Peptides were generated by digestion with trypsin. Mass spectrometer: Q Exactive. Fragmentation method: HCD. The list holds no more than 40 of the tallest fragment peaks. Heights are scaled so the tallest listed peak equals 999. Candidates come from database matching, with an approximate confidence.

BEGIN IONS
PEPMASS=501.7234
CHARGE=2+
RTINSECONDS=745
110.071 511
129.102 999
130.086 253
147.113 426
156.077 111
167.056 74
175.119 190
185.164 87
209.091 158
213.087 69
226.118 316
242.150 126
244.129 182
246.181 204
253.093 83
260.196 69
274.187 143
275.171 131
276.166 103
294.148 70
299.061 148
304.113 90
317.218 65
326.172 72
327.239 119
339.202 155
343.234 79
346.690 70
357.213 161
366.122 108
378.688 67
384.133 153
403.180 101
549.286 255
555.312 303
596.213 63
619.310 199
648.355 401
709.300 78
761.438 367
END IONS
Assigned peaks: y1 +K at 147.113 | y2 +M[Oxidation] at 294.148 | y5 +PDL at 619.310 | y6++ +H at 378.688 | b3 +MDH at 384.133 | b5 +PD at 596.213 | b6 +L at 709.300 | y1-H2O at 129.102 | y1-NH3 at 130.086 | y3-CH4SO at 343.234 | y5-CH4SO at 555.312 | y6-CH4SO++ at 346.690 | b3-H2O at 366.122 | PDL internal at 326.172 | immonium H at 110.071
Peptide matches: {"MDHPDLM[Oxidation]K": "99%"}
Modifications: oxidation on M7; Calculated monoisotopic mass: 1001.4310 Da; Error: +1.2 ppm; Backbone bonds with an ion: 5 of 7